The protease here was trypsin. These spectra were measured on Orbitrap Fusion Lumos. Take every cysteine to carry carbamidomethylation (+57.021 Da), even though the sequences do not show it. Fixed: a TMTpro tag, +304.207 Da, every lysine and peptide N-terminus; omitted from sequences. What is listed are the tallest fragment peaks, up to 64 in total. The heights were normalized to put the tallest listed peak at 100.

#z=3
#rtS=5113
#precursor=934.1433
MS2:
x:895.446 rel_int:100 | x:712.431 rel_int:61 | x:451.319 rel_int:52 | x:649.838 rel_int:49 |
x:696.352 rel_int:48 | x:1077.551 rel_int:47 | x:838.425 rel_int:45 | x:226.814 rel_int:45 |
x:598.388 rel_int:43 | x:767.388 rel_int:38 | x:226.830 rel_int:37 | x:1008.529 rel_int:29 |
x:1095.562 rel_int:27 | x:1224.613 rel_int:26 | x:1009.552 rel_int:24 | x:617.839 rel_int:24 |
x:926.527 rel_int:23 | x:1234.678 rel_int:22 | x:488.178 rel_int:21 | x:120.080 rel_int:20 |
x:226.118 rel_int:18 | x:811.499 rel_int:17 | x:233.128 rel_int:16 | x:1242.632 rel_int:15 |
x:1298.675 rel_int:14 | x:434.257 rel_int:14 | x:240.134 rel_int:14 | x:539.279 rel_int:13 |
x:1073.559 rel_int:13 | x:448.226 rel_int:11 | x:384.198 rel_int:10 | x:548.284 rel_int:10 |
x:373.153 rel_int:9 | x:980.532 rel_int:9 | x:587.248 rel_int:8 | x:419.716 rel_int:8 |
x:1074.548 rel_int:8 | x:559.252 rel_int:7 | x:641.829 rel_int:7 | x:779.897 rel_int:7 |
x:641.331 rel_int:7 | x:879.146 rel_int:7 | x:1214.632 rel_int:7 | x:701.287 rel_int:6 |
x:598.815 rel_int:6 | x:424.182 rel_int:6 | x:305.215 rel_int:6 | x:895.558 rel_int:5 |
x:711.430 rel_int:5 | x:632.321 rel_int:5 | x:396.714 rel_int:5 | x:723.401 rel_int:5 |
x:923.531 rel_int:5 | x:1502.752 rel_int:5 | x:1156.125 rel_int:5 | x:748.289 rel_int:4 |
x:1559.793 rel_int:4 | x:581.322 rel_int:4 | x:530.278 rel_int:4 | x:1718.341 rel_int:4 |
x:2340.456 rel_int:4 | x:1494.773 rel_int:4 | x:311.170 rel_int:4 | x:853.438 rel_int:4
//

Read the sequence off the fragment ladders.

Since the precursor at m/z 934.1433 has charge 3+, its neutral mass is 2799.408 Da.

y series from the C-terminal end, starting value H2O + H+ (19.018):
y1 451.319: +432.301 = K(+304.21)
y2 598.388: +147.069 = F
y3 712.431: +114.043 = N
y4 811.499: +99.068 = V
y5 926.527: +115.028 = D
y6 1073.559: +147.032 = M(+15.99)
y8 1298.675: +225.116 = a gap (could be P + Q, in either order)
Remainder from the last y ion to MH+: 1501.74 = an unassigned stretch

b series, N-terminal end first, starting from the mass of a proton (1.007):
b1 434.257: +433.250 = E with the terminal +304.21
b2 581.322: +147.065 = F
b3 696.352: +115.030 = D
b4 767.388: +71.036 = A
b5 838.425: +71.037 = A
b6 895.446: +57.021 = G
b7 1008.529: +113.083 = L/I
b8 1095.562: +87.033 = S
b9 1242.632: +147.070 = F
b11 1502.752: +260.120 = a gap (could be L/I + M(+15.99), or P + Y, in either order)

Sequence with mass gaps: EFDAAGLSF<260.120><225.116>M[Oxidation]DVNFK. Any L could be I.

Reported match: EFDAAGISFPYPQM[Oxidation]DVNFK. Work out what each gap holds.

- PY: calculated 260.116, observed 260.120
- PQ: calculated 225.111, observed 225.116
The whole peptide comes to 2799.407 Da, against 2799.408 measured.

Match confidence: 99%
Fragment assignments: imm. F (120.08), PQ internal (226.12), whole tag (305.22), PQM[Oxidation] internal (373.15), b1+ (434.26), y1+ (451.32), PQM[Oxidation]D internal (488.18), b2+ (581.32), PQM[Oxidation]DV internal (587.25), y2+ (598.39), y8-CH4SO++ (617.84), y8-NH3++ (641.33), y8-NH3++ isotope (641.83), y8++ (649.84), b3+ (696.35), PQM[Oxidation]DVN internal (701.29), y3+ (712.43), b4+ (767.39), y10++ (779.90), y4+ (811.50), b5+ (838.43), y11++ (853.44), b6+ (895.45), y5+ (926.53), a7+ (980.53), b7+ (1008.53), y6+ (1073.56), b8-H2O+ (1077.55), b8+ (1095.56), a9+ (1214.63), b9-H2O+ (1224.61), y8-CH4SO+ (1234.68), b9+ (1242.63), y8+ (1298.68), b11+ (1502.75)